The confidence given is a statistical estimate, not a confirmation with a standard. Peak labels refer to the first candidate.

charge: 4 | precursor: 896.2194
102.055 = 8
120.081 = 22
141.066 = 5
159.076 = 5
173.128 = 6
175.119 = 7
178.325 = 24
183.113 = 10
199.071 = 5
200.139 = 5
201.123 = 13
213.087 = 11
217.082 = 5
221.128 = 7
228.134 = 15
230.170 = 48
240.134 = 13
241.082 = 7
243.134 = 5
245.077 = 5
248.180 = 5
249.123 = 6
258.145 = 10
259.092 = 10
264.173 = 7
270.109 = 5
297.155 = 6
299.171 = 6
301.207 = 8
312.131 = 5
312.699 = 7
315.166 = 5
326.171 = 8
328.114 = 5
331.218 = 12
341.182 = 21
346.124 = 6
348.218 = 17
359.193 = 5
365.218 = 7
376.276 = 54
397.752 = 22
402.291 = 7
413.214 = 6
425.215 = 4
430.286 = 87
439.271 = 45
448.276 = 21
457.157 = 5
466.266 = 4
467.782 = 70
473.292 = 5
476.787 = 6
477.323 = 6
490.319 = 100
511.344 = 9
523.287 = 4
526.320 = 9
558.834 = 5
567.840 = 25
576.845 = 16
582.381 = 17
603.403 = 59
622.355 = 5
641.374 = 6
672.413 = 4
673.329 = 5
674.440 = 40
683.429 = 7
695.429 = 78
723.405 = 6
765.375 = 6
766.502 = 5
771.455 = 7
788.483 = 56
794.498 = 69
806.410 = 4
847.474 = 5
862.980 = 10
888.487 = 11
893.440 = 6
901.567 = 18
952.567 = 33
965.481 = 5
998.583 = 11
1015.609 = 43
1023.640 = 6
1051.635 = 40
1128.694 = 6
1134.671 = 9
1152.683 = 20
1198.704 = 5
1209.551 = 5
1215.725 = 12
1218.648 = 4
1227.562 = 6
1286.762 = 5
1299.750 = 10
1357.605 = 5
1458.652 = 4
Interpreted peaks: 376.276: y1, 490.319: y2, 603.403: y3, 674.440: y4, 788.483: y5, 901.567: y6, 1015.609: y7, 1128.694: y8, 1215.725: y9, 1286.762: y10, 331.218: b1, 430.286: b2, 695.429: b5, 794.498: b6, 952.567: b8, 1051.635: b9, 1152.683: b10, 1299.750: b11, 473.292: y2-NH3, 771.455: y5-NH3, 998.583: y7-NH3, 1198.704: y9-NH3, 1134.671: b10-H2O, 402.291: a2, 766.502: a6, 1023.640: a9, 141.066: TG-H2O internal, 159.076: TG internal, 173.128: VT-CO internal, 183.113: VT-H2O internal, 199.071: SE-H2O internal, 200.139: IN-CO internal, 201.123: VT internal, 217.082: SE internal, 221.128: TF-CO internal, 228.134: IN internal, 240.134: VTG-H2O internal, 241.082: EE-H2O internal, 249.123: TF internal, 258.145: VTG internal, 259.092: EE internal, 297.155: SIN-H2O internal, 299.171: LNA internal, 315.166: SIN internal, 328.114: SEE-H2O internal, 346.124: SEE internal, 359.193: TGVT internal, 365.218: VPPA internal, 413.214: NLNA internal, 466.266: PPAVT internal, 523.287: PPAVTG internal, 102.055: immonium E, 120.081: immonium F, 230.170: whole tag
Possible identities:
* [TMT6plex]-TVPPAVTGVTFLS[Phospho]GGQSEEEASINLNAINK[TMT6plex] [55%]
* [TMT6plex]-TVPPAVTGVTFLSGGQS[Phospho]EEEASINLNAINK[TMT6plex] [45%]
Localization is not certain.
Protein: Fructose-bisphosphate aldolase A (Aldoa, P05064)
Position in protein: 260-289
Measured neutral mass: 3580.848 Da

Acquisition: Taxonomy: Mus musculus. Sample conditions: strain: C57BL/6J; material: quadriceps muscle; extract: TiO2 phosphopeptide enrichment (acetyl-lysine flow-through); sex: male; mixed groups: young, aged, aged + Corylin, pooled reference. Proteins were cut into peptides with trypsin. MS/MS acquired on Orbitrap Fusion Lumos.